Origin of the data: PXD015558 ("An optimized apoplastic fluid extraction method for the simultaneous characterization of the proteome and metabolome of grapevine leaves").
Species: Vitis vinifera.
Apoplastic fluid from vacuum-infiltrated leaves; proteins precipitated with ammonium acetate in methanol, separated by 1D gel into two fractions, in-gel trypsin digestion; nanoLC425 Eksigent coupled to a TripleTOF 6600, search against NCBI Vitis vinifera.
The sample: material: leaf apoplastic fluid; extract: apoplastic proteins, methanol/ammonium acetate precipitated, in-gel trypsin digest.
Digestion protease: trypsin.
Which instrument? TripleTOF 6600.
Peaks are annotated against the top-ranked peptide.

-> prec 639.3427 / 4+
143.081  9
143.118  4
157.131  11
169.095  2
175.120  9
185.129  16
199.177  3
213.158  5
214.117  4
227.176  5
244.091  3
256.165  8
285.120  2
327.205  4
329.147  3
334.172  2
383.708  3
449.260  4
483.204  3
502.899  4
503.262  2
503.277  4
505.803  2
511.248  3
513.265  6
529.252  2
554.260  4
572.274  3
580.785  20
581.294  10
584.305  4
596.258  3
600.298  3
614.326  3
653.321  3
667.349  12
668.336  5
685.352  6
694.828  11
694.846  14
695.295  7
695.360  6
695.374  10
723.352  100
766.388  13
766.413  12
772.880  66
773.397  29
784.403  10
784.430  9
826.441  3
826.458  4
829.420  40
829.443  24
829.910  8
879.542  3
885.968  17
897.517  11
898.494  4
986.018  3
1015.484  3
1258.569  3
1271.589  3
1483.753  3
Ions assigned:
- y1+, 175.120
- y4+, 503.262
- y10++, 580.785
- y12++, 694.846
- y13++, 723.352
- y14++, 772.880
- y15++, 829.420
- y16++, 885.968
- y18++, 986.018
- b2+, 185.129
- b3+, 256.165
- b4+, 327.205
- b6+, 513.265
- b7+, 584.305
- b8+, 685.352
- b9+, 784.430
- b10+, 897.517
- y9-NH3+, 1015.484
- y10-NH3++, 572.274
- y11-NH3+, 1258.569
- b8-H2O+, 667.349
- b9-H2O+, 766.413
- a2+, 157.131
- int. AA, 143.081
- int. LI-CO, 199.177
- int. VL, 213.158
- int. AAA, 214.117
- int. LI, 227.176
- int. DQ, 244.091
- int. AAAD, 329.147
- y10++ isotope, 581.294
- y12++ isotope, 695.360
- y15++ isotope, 829.910
Potential peptides:
1. IAAAADATVLIVGIDQSIEAEGRDR	99%
Elemental formula: C108H184N32O39 | Calculated monoisotopic mass: 2553.3398 Da | Matched intensity: 70% | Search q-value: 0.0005 | Neutral mass: 2553.342 Da | Order taken from the database: I1-A2, A5-D6, I14-D15, Q16-E21, G22-D24